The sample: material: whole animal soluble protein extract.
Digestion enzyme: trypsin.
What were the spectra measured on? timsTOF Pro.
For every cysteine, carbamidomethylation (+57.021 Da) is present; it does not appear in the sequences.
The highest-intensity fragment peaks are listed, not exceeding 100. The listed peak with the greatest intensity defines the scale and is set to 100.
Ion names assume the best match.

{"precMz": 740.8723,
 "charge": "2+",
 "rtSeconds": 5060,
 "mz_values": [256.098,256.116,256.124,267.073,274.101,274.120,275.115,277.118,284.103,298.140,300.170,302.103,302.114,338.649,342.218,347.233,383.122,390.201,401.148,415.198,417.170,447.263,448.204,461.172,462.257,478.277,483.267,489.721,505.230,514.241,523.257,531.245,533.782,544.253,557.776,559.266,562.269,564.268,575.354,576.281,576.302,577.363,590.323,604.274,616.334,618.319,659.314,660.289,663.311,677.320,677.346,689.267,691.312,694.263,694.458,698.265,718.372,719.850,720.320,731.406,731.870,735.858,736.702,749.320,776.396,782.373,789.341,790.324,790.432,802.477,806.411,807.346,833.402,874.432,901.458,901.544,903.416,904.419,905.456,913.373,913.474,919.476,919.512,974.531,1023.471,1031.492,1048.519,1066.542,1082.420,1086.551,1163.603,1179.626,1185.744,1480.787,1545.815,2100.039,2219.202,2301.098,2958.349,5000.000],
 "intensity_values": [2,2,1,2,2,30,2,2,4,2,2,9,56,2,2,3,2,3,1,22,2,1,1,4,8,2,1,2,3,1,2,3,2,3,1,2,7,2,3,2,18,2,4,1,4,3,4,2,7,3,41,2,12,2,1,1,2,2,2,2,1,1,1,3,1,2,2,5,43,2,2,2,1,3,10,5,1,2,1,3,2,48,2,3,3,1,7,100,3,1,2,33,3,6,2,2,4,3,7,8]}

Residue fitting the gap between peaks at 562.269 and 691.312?
Spacing 129.043 -> glutamate (E), residue mass 129.043.

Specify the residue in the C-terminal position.
Lysine (K)

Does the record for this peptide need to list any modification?
None.

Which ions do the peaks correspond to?
274.12 [a2] | 277.12 [int. FE] | 284.10 [b2-18] | 300.17 [int. WI] | 302.11 [b2] | 347.23 [y3] | 390.20 [int. IFE] | 415.20 [b3] | 462.26 [y4] | 533.78 [y9^2] | 544.25 [b4-18] | 559.27 [y5-17] | 562.27 [b4] | 576.28 [int. WIFE] | 576.30 [y5] | 590.32 [y10^2] | 663.31 [a5] | 677.35 [y6] | 691.31 [b5] | 731.87 [precursor-18^2] | 790.43 [y7] | 901.46 [y8-18] | 905.46 [b7] | 919.48 [y8] | 1048.52 [y9-18] | 1066.54 [y9] | 1179.63 [y10]

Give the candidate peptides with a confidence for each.
DWIFEITNDSIK 99%

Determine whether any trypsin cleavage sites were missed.
No missed sites.

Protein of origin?
Uncharacterized protein (XAT740_LOCUS31810, A0A815HWE4, Adineta ricciae), residues 210 to 221 (other genes whose proteins hold it: 2).